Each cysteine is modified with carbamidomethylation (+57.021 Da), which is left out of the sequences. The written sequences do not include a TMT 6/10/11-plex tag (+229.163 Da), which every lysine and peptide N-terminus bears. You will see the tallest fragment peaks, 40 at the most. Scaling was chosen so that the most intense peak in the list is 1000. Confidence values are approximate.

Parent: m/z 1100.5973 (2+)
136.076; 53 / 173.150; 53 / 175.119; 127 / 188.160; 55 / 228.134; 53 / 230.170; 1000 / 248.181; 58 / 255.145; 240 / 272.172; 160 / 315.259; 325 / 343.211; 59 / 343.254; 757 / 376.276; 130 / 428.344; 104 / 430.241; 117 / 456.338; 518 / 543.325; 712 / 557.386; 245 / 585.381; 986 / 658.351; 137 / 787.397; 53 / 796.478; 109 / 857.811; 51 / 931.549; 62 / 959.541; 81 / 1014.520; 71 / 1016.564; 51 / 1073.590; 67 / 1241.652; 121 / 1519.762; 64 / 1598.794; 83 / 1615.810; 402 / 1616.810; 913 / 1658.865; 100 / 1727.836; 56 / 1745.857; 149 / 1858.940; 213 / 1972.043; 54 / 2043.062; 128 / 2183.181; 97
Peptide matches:
1. LLEPNYGGINLEDISAPR 99%
Modified residues: only the fixed ones
Formula: C95[13C]4H159N24[15N]O31
Theoretical neutral mass: 2199.1738 Da
Mass error: +2.8 ppm
Backbone bonds with an ion: 15 of 17
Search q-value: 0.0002
Order not shown by the fragments: P4-N5, N10-L11
Labelled peaks: {"y1 +R": 175.119, "y2 +P": 272.172, "y3 +A": 343.211, "y4 +S": 430.241, "y5 +I": 543.325, "y6 +D": 658.351, "y7 +E": 787.397, "y9 +NL": 1014.520, "y12 +GGI": 1241.652, "y15 +PNY": 1615.810, "b1 +L": 343.254, "b2 +L": 456.338, "b3 +E": 585.381, "b5 +PN": 796.478, "b6 +Y": 959.541, "b7 +G": 1016.564, "b8 +G": 1073.590, "y2-NH3": 255.145, "y15-NH3": 1598.794, "y16-NH3": 1727.836, "a1": 315.259, "a2": 428.344, "a3": 557.386, "a6": 931.549, "internal IN": 228.134, "immonium Y": 136.076, "whole tag": 230.170}

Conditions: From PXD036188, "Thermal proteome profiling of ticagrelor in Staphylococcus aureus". This one is from Staphylococcus aureus. Recorded for this sample: tmt mix: ticagrelor doses and temperatures (2D thermal proteome profiling). Peptides were produced with trypsin as the protease. Measurements were performed with Q Exactive as the instrument.